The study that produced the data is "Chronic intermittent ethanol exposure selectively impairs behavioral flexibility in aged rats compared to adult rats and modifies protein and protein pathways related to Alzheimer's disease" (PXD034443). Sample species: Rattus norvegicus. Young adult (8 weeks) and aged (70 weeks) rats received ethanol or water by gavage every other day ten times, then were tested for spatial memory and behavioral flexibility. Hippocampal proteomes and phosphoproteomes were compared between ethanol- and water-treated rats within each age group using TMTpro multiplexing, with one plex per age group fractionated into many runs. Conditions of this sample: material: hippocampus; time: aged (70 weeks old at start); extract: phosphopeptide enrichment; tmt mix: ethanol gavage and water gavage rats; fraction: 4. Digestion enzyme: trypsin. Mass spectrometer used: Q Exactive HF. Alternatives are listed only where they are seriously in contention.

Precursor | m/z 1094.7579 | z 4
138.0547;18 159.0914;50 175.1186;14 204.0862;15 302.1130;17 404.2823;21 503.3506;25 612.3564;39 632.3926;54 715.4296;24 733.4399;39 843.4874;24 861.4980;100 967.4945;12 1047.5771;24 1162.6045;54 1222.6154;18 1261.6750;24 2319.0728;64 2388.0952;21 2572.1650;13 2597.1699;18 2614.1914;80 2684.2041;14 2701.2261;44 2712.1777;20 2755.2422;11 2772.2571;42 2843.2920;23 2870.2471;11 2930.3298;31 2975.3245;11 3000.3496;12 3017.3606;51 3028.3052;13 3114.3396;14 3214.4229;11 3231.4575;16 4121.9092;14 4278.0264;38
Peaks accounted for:
175.1186	y1
612.3564	y5
967.4945	y8
1222.6154	y11
2319.0728	y20
2712.1777	y23
2870.2471	y25
3028.3052	y27
3214.4229	y29
404.2823	b1
503.3506	b2
632.3926	b3
733.4399	b4
861.4980	b5
1047.5771	b6
1162.6045	b7
1261.6750	b8
2388.0952	y21-H3PO4
2614.1914	y23-H3PO4
2701.2261	y24-H3PO4
2772.2571	y25-H3PO4
2843.2920	y26-H3PO4
2930.3298	y27-H3PO4
3017.3606	y28-H3PO4
3231.4575	y30-H3PO4
715.4296	b4-H2O
843.4874	b5-H2O
302.1130	internal WD
159.0914	Imm-W
Possible peptides:
#1 (+304.21)-VVETQWDVSSAASPES(+79.97)PQEC(+57.02)ARPEEPASPEEPPSRR (90%)
#2 (+304.21)-VVETQWDVSSAAS(+79.97)PESPQEC(+57.02)ARPEEPASPEEPPSRR (5%)
The fragments leave the site open.
PTMs: a TMTpro tag on the N-terminus, phosphorylation on S16 and carbamidomethylation on C20; Elemental formula: C175[13C]7H285N50[15N]2O69PS; Calculated monoisotopic mass: 4375.0025 Da; Precursor error: +0.0 ppm; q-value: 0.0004; From protein: Kelch repeat and BTB domain containing 11 (Kbtbd11, D4A5J1); Protein positions: 80-115; Species: Rattus norvegicus; Neutral mass: 4375.002 Da